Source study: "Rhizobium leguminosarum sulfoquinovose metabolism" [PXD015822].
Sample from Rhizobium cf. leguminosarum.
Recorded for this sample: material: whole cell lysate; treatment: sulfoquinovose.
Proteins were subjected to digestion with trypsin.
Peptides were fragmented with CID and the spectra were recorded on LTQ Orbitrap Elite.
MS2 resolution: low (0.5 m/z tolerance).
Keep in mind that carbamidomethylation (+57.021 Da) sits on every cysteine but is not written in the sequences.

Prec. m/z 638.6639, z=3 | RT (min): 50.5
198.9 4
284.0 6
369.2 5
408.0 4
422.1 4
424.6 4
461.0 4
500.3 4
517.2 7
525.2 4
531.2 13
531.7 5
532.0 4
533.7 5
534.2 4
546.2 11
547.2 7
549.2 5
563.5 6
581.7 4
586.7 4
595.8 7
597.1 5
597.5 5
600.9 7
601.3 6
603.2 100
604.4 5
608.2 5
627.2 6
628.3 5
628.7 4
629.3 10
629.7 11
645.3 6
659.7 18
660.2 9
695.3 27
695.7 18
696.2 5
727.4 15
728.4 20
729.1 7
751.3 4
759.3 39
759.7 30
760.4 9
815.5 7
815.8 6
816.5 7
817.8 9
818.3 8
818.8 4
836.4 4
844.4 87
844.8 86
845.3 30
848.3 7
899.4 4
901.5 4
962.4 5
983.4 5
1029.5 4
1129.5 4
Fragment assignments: {"y10++": 531.2, "y11++": 595.8, "y12++": 659.7, "y13++": 695.3, "y7": 751.3, "y14++": 759.3, "y16++": 844.4, "y8": 848.3}
Peptide call: LLGLQAQEGRPEGFGEGR (99%)
Mods: none | Theoretical neutral mass: 1912.9755 Da | Precursor mass error: -3.0 ppm | Matched intensity: 26% | Cleavages seen: 8 of 17 | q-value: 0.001